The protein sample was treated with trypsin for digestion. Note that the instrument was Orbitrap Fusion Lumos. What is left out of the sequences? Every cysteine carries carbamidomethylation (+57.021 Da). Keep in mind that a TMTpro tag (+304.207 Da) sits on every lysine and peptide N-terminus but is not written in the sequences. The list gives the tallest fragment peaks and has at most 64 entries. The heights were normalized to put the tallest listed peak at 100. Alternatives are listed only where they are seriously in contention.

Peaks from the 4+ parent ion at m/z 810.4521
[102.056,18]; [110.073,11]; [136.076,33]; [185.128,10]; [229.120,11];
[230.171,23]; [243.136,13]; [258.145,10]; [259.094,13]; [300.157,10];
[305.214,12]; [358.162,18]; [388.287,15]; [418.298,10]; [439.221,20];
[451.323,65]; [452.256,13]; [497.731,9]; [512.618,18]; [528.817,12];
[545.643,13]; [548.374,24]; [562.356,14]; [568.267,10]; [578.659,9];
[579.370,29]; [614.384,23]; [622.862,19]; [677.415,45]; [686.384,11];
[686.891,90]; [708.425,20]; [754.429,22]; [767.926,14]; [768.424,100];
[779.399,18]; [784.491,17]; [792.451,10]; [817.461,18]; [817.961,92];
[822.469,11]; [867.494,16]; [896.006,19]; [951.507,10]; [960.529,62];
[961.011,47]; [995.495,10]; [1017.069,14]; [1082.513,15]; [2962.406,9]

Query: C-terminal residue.
Lysine, written K.

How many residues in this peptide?
21 residues long.

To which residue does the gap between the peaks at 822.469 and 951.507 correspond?
Gap: 129.038 | Match: glutamate (E) | Residue mass: 129.043

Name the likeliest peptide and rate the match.
  GFKDTSQYVVGELAALENEQK (99%)

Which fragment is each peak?
102.056 (immonium E); 136.076 (immonium Y); 185.128 (int LA); 243.136 (int EL); 300.157 (int GEL); 305.214 (cleaved tag); 451.323 (y1); 528.817 (b4²⁺); 562.356 (y2-NH3); 622.862 (b6²⁺); 686.891 (b7²⁺); 708.425 (y3); 768.424 (b8²⁺); 817.961 (b9²⁺); 822.469 (y4); 867.494 (b10²⁺); 896.006 (b11²⁺); 951.507 (y5); 960.529 (b12²⁺); 1017.069 (b13²⁺)

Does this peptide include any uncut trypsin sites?
1 found, after K3.

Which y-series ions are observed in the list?
y1, y3, y4 and y5.

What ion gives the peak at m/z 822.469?
That's y4 at m/z 822.469, in other words the last 4 residues (NEQK), charge 1+.